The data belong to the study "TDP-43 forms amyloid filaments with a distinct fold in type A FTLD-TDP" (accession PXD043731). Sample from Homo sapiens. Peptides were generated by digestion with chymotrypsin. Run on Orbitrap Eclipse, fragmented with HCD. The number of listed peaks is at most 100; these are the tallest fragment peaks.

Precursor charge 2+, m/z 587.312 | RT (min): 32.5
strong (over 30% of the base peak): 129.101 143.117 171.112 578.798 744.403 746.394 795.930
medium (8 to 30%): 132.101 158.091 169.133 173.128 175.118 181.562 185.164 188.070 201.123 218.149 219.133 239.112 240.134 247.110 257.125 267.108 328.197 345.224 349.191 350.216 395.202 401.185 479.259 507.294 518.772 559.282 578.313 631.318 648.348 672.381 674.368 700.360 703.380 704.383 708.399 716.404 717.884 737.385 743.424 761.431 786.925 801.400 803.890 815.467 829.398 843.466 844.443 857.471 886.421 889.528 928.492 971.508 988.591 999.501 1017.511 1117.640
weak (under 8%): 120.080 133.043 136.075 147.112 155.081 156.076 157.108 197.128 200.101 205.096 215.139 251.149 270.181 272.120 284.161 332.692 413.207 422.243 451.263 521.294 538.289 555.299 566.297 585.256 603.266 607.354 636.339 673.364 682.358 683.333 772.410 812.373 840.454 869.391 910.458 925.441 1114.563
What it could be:
#1 RC[+57.0215]NGVLEGIR	very high
Modifications: carbamidomethylation on C2
Calculated monoisotopic mass: 1172.6084 Da
Share of listed intensity explained: 26%
Bond coverage: 6 of 9
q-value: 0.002
Termini: one end was not made by the enzyme
Order taken from the database: N3-L6
Fragment annotation: 175.118: y1, 345.224: y3, 857.471: y8, 1017.511: y9, 700.360: b6, 829.398: b7, 886.421: b8, 999.501: b9, 157.108: y1-18, 158.091: y1-17, 328.197: y3-17, 840.454: y8-17, 683.333: b6-17, 812.373: b7-17, 869.391: b8-17, 801.400: a7, 971.508: a9, 578.313: parent-18^2, 578.798: parent-17^2, 270.181: GVL internal, 133.043: Imm-C(cam)